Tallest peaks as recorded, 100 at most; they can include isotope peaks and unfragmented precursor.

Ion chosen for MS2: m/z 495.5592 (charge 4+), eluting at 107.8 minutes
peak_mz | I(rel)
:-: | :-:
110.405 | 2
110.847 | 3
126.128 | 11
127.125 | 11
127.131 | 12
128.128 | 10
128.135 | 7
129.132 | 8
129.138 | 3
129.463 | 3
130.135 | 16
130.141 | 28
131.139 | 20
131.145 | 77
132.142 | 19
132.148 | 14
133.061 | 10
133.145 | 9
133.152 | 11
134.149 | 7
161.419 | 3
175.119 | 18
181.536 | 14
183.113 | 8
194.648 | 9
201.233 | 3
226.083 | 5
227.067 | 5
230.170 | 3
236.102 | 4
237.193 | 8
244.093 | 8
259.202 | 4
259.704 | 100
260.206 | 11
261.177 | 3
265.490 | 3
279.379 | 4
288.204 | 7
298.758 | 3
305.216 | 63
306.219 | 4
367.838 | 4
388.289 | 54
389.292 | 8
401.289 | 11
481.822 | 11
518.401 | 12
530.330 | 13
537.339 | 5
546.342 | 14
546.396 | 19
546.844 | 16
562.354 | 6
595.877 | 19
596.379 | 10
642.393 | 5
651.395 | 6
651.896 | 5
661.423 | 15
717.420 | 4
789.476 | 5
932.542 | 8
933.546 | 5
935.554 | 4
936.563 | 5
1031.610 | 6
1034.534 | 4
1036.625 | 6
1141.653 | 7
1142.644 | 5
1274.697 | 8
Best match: K[+304.2071]LDQVEK[+304.2071]ELLR
Probability correct: 0.99
Mods: a TMTpro tag on K1 and a TMTpro tag on K7; Error: +0.2 ppm; Cleavages seen: 9 of 10; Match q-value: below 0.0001; Source protein: ATP synthase peripheral stalk subunit OSCP, mitochondrial (Atp5po, Q9DB20); Taxon: Mus musculus; Neutral mass: 1978.208 Da
Ions assigned: y1 +R 175.119, y2 +L 288.204, y3 +L 401.289, y4 +E 530.330, y5++ +K[+304.2071] 481.822, y6++ +E 546.342, y7++ +V 595.877, y9++ +DQ 717.420, b2 +K[+304.2071]L 546.396, b3 +D 661.423, b4 +Q 789.476, y6-H2O++ 537.339, y8-NH3++ 651.395, a2 518.401, tag ion 305.216, tag reporter 126.128, tag reporter 127.125, tag reporter 127.131, tag reporter 128.128, tag reporter 128.135, tag reporter 129.132, tag reporter 129.138, tag reporter 130.135, tag reporter 130.141, tag reporter 131.139, tag reporter 131.145, tag reporter 132.142, tag reporter 132.148, tag reporter 133.145, tag reporter 133.152, tag reporter 134.149, tag ion M+1 306.219, y6++ M+1 546.844, y7++ M+1 596.379, y8-NH3++ M+1 651.896

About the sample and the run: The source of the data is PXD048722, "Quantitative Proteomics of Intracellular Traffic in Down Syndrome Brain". Species of origin: Mus musculus. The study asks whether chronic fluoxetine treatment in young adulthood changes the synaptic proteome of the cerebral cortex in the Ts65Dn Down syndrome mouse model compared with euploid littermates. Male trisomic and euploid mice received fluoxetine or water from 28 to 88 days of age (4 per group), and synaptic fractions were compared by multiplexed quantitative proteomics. The sample: strain: Ts65Dn x B6C3F1 offspring; material: cerebral cortex synaptic fraction; extract: Triton-insoluble synaptic fraction. The proteins were cleaved with trypsin. These spectra were measured on Orbitrap Fusion.